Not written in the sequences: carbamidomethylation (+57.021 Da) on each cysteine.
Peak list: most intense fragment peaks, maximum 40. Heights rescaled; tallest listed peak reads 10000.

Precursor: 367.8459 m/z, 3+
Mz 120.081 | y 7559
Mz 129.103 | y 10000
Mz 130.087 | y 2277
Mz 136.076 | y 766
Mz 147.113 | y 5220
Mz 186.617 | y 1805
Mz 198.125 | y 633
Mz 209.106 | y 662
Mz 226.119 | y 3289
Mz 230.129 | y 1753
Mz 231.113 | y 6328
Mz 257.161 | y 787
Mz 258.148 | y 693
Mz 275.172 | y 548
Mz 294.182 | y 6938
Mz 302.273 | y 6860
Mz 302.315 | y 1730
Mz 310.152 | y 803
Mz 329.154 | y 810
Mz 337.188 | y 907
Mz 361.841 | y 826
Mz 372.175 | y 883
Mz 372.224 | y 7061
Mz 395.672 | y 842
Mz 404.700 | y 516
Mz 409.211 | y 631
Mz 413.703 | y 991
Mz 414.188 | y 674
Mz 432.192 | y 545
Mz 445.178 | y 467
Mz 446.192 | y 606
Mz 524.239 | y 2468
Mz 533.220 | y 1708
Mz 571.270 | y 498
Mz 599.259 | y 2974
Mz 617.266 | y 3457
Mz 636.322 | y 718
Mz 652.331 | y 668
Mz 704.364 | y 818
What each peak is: y1-H2O (129.103) | immonium F (120.081) | y2 (294.182) | y1 (147.113) | y4 (524.239) | y1-NH3 (130.087) | y7(2+) (413.703) | b7-H2O(2+) (395.672) | prec-H2O(3+) (361.841) | y5 (652.331) | y3 (409.211) | int SKDD (446.192) | b4-H2O (432.192) | y7-H2O(2+) (404.700)
Putative peptide: QFSSKDDFK
Confidence: 99%
Mods: none
Molecular formula: C49H72N12O17
Theoretical neutral mass: 1100.5138 Da
Bonds covered: 6 of 8
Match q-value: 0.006
Residues the ladder does not order: Q1-F2

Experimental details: Sample organism: Homo sapiens. Sample details: material: sural nerve. Protease: trypsin. MS instrument: Q Exactive HF | fragmentation: HCD.